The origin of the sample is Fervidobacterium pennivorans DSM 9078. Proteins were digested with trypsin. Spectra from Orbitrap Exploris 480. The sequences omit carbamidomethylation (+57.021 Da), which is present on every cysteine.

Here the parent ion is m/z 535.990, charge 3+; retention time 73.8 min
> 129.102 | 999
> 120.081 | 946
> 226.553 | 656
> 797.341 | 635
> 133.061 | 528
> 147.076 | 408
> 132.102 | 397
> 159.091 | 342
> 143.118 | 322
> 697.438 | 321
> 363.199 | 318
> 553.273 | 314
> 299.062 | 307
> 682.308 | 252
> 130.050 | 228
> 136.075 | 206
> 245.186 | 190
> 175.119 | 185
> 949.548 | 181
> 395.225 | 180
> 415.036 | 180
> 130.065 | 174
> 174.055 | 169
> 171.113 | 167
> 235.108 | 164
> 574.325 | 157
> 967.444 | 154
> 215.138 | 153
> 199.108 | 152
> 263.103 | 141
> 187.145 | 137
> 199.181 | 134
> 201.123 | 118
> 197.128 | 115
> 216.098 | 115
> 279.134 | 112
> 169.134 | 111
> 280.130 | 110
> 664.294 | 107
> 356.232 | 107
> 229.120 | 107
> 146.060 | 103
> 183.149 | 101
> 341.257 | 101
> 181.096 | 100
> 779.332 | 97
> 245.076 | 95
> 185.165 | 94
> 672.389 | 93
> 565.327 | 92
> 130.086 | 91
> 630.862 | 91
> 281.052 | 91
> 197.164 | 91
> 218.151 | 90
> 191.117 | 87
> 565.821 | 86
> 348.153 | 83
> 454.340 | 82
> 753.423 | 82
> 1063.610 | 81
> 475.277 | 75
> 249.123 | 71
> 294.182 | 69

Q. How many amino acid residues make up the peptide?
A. The peptide is 16 residues long.

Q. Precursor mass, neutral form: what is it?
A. 1604.948 Da, found by subtracting 1.00728 from the m/z and multiplying the difference by 3.

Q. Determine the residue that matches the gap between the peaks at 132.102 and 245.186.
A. The gap amounts to 113.084; the matching residue is leucine or isoleucine (L/I) at residue mass 113.084.

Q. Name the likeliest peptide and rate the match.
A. GLKGPDGKPVPTLTLL
Confidence in the match: 0.99

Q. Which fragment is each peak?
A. y(1) at 132.102 | a(2) at 143.118 | b(2) at 171.113 | y(2) at 245.186 | b(4) at 356.232 | b(10)^2+ at 475.277 | b(12)-H2O^2+ at 565.327 | b(12)^2+ at 574.325 | b(13)^2+ at 630.862 | b(14)-H2O^2+ at 672.389 | b(8) at 753.423 | b(10) at 949.548

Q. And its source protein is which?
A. ABC-type dipeptide transport system, periplasmic component (Ferpe_1462, H9UDD8), residues 427 to 442.